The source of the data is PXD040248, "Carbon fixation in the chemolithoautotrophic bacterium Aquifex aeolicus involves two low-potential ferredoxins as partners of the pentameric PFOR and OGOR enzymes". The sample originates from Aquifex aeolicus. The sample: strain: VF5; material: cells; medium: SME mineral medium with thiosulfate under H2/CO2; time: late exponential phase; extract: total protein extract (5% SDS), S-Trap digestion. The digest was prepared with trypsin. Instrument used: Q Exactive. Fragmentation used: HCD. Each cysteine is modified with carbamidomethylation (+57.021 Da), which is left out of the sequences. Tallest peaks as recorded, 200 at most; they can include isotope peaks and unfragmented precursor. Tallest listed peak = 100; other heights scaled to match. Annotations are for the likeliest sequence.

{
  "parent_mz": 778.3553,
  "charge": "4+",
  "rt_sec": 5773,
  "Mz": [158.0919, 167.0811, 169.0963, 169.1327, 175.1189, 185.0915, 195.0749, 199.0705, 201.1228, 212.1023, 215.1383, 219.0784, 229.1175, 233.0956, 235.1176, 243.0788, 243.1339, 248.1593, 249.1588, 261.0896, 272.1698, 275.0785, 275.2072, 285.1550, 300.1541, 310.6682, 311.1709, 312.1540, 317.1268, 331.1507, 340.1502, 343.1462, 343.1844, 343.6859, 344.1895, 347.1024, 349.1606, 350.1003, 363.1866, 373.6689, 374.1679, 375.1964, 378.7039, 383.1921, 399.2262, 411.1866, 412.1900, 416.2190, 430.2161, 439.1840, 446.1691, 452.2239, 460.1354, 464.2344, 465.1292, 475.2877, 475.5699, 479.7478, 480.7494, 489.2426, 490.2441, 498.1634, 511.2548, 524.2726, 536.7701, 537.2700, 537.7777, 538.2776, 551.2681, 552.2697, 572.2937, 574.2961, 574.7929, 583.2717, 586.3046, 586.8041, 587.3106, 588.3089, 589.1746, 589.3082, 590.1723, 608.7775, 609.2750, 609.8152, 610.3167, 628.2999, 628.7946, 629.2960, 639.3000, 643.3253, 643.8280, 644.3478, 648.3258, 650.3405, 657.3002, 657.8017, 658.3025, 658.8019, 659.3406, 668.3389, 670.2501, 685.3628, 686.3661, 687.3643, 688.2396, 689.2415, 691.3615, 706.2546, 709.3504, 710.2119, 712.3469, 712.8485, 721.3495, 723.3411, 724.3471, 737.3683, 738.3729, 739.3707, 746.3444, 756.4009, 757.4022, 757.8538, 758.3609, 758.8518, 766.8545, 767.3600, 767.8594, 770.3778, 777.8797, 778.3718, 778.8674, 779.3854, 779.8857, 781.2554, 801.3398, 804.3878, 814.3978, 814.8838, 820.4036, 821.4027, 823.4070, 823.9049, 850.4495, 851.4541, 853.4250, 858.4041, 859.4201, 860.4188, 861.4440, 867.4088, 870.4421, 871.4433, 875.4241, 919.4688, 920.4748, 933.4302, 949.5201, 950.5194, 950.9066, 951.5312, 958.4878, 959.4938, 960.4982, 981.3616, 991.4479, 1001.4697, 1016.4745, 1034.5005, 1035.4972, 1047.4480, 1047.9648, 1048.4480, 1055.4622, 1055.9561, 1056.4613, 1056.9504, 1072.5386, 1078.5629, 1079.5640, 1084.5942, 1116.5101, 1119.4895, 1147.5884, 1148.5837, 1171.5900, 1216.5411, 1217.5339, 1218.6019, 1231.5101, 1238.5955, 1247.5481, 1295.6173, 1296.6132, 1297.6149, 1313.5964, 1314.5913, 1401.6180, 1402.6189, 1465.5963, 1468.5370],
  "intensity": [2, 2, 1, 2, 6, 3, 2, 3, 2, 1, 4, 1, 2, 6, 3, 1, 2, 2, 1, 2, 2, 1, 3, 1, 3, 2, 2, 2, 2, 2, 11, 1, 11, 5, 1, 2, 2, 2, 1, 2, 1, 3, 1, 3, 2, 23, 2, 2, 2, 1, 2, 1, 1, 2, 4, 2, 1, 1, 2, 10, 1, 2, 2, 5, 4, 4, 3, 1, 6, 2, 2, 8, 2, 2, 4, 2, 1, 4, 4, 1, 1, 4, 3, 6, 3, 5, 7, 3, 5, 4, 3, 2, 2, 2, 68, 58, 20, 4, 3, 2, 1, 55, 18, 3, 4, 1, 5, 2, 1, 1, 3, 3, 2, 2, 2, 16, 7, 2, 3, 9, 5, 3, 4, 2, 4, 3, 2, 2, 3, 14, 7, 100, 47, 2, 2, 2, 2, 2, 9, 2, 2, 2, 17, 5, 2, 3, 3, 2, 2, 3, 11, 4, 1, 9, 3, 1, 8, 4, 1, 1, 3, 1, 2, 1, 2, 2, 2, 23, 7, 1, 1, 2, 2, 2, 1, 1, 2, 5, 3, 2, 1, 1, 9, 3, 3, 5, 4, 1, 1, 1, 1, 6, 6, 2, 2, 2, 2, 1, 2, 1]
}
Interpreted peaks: 175.1189 [y1 +R]; 375.1964 [y3 +AE]; 489.2426 [y4 +N]; 588.3089 [y5 +V]; 685.3628 [y6 +P]; 343.1844 [y6++]; 756.4009 [y7 +A]; 378.7039 [y7++]; 870.4421 [y8 +N]; 1001.4697 [y9 +M]; 1116.5101 [y10 +D]; 1465.5963 [y13 +SM[Oxidation]D]; 1048.4480 [y19++]; 212.1023 [b2 +NP]; 349.1606 [b3 +H]; 583.2717 [b5 +PH]; 746.3444 [b6 +Y]; 373.6689 [b6++]; 859.4201 [b7 +I]; 430.2161 [b7++]; 958.4878 [b8 +V]; 479.7478 [b8++]; 1072.5386 [b10 +GG]; 536.7701 [b10++]; 1171.5900 [b11 +V]; 586.3046 [b11++]; 643.3253 [b12++ +N]; 723.3411 [b13++ +C]; 766.8545 [b14++ +S]; 823.4070 [b15++ +I]; 1055.4622 [b19++]; 158.0919 [y1-NH3]; 668.3389 [y6-NH3]; 853.4250 [y8-NH3]; 195.0749 [b2-NH3]; 331.1507 [b3-H2O]; 757.8538 [b14-H2O++]; 814.3978 [b15-H2O++]; 814.8838 [b15-NH3++]; 858.4041 [b16-NH3++]; 285.1550 [int. VNA]; 311.1709 [int. PVN]; 317.1268 [int. MNA]; 350.1003 [int. SM[Oxidation]D]; 465.1292 [int. SM[Oxidation]DD]; 511.2548 [int. PVNAE]; 343.6859 [y6++ isotope]; 344.1895 [y6++ 2nd isotope]; 374.1679 [b6++ isotope]; 490.2441 [y4 isotope]; 537.2700 [b10++ isotope]; 586.8041 [b11++ isotope]; 587.3106 [b11++ 2nd isotope]; 589.3082 [y5 isotope]; 643.8280 [b12++ isotope]; 686.3661 [y6 isotope]; 687.3643 [y6 2nd isotope]; 757.4022 [y7 isotope]; 758.3609 [b14-H2O++ isotope]; 767.3600 [b14++ isotope]; 767.8594 [b14++ 2nd isotope]; 823.9049 [b15++ isotope]; 860.4188 [b7 isotope]; 871.4433 [y8 isotope]; 959.4938 [b8 isotope]; 960.4982 [b8 2nd isotope]; 1055.9561 [b19++ isotope]; 1056.4613 [b19++ 2nd isotope]
Best hit: NPHPHYIVGGVNCSISM[Oxidation]DDMNAPVNAER - very likely
Bonds covered: 22 of 27
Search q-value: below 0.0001
Protein: Hydrogenase large subunit (mbhL1, O66895)
Protein positions: 235-262
Organism: Aquifex aeolicus
Neutral mass: 3109.392 Da
Stretches of unproven order: N1-P2, P4-H5, S16-D18, A26-E27
Probable second peptide in the scan: EMGCEVISVSTDTK [z=2] - 248.1593 [y2]; 261.0896 [b2]; 363.1866 [y3]; 464.2344 [y4]; 551.2681 [y5]; 706.2546 [b6]; 737.3683 [y7]; 850.4495 [y8]; 949.5201 [y9]; 1078.5629 [y10]; 1238.5955 [y11]; 1295.6173 [y12]